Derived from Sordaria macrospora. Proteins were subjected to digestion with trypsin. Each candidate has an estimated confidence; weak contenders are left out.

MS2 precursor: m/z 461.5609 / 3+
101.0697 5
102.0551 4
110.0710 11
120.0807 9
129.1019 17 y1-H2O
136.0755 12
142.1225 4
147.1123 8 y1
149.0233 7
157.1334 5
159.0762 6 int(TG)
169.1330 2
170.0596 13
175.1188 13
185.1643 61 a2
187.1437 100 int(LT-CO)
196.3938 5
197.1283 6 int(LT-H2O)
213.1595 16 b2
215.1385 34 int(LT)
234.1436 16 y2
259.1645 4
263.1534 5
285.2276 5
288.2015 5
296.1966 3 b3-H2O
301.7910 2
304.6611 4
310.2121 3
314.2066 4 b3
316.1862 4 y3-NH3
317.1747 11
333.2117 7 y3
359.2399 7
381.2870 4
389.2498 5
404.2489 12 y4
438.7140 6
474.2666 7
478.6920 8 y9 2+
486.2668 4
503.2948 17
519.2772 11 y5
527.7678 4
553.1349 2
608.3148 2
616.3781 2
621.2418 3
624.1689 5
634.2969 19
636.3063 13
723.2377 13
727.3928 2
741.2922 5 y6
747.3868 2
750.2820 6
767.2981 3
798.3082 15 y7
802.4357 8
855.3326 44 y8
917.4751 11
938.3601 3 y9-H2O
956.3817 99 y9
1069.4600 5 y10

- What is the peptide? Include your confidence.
  VLTITGGC(cys)DAVSK
Assignment confidence: very likely

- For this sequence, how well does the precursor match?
  The calculated m/z comes out at 461.5600, for an error of +2.0 ppm.

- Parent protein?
  K Homology domain-containing protein (SMACR_00067, A0A8S8ZHL5), residues 96 to 108.

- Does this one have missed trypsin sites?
  None.